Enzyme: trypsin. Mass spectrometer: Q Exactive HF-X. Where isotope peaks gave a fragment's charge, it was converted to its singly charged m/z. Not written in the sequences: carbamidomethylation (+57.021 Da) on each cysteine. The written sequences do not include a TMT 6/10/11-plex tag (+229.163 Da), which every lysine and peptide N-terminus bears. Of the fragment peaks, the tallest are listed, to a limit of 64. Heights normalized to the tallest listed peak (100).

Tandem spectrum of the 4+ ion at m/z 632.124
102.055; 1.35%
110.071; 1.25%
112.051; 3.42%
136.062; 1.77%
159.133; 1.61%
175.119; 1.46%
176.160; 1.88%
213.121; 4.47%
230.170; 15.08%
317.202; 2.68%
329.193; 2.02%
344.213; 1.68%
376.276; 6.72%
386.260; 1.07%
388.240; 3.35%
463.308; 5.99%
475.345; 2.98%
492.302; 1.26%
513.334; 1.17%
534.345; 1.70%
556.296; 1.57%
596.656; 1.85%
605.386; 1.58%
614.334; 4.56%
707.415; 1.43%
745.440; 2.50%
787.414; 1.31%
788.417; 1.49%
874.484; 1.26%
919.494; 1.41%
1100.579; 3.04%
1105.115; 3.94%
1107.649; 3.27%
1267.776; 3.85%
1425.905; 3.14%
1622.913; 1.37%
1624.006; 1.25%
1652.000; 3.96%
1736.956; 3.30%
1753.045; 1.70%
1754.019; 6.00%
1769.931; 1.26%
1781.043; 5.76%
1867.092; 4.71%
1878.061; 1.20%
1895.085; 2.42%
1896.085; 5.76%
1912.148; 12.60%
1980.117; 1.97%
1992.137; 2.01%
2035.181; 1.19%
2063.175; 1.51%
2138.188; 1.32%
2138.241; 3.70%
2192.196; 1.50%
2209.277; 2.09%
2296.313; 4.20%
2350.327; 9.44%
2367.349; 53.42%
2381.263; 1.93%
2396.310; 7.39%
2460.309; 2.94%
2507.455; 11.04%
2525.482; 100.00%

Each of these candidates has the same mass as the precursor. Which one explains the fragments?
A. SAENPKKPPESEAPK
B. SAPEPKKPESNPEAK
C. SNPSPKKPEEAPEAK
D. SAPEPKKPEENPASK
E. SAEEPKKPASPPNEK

D, i.e. SAPEPKKPEENPASK. b and y ion matches: 5 for A, 11 for B, 3 for C, 18 for D and 5 for E.

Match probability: 99%
Peak assignments:
- y1, 376.276
- y2, 463.308
- y3, 534.345
- y5, 745.440
- y6, 874.484
- y8, 1100.579
- y11, 1912.148
- y13, 2138.241
- y14, 2209.277
- b1, 317.202
- b2, 388.240
- b4, 614.334
- b7, 1425.905
- b9, 1652.000
- b10, 1781.043
- b11, 1895.085
- b12, 1992.137
- b13, 2063.175
- b11-NH3, 1878.061
- a9, 1624.006
- a10, 1753.045
- a11, 1867.092
- a13, 2035.181
- precursor, 2525.482
- immonium E, 102.055
- intact tag, 230.170